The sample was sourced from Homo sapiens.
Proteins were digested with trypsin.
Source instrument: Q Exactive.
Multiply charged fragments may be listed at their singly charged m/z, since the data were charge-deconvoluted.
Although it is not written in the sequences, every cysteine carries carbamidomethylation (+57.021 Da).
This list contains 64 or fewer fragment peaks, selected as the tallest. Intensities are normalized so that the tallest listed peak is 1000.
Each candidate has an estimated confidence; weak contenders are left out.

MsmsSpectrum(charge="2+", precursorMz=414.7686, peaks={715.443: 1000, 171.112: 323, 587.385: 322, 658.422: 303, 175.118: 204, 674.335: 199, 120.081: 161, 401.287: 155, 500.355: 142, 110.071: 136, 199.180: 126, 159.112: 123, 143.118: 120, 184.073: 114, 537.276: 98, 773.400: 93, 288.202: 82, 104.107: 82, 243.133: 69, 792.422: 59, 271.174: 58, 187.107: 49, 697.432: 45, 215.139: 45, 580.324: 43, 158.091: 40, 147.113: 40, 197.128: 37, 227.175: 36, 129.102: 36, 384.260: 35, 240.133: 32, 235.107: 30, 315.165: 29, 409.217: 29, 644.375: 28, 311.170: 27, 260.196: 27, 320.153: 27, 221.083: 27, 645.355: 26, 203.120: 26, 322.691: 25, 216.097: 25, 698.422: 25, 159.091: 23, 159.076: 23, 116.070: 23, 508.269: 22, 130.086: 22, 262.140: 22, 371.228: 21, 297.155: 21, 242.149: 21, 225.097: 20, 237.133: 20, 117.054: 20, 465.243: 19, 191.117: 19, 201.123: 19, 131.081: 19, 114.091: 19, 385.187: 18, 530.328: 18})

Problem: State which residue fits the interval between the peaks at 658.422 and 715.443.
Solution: The spacing of 57.021 matches glycine (G), whose residue mass is 57.021.

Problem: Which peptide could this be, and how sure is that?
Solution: {"LGASVLLR": "99%"}

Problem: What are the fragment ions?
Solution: {"715.443": "y7", "171.112": "b2", "587.385": "y5", "658.422": "y6", "175.118": "y1", "401.287": "y3", "500.355": "y4", "199.180": "internal-LL-CO", "159.112": "internal-SV-CO", "143.118": "a2", "288.202": "y2", "271.174": "y2-NH3", "187.107": "internal-SV", "697.432": "y7-H2O", "158.091": "y1-NH3", "227.175": "internal-LL", "384.260": "y3-NH3", "315.165": "internal-GASV", "311.170": "b4-H2O", "216.097": "internal-GAS", "698.422": "y7-NH3", "159.076": "internal-AS", "371.228": "internal-ASVL", "242.149": "b3", "131.081": "internal-AS-CO"}

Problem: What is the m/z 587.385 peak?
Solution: For m/z 587.385, the assignment is y5: the last 5 residues (SVLLR), charge 1+.

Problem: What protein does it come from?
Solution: Capping protein, Arp2/3 and myosin-I linker protein 2 (CARMIL2, Q6F5E8), residues 596 to 603.

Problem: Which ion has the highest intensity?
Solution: m/z 715.443 represents y7, namely the last 7 residues (GASVLLR), charge 1+.

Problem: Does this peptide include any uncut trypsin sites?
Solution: None.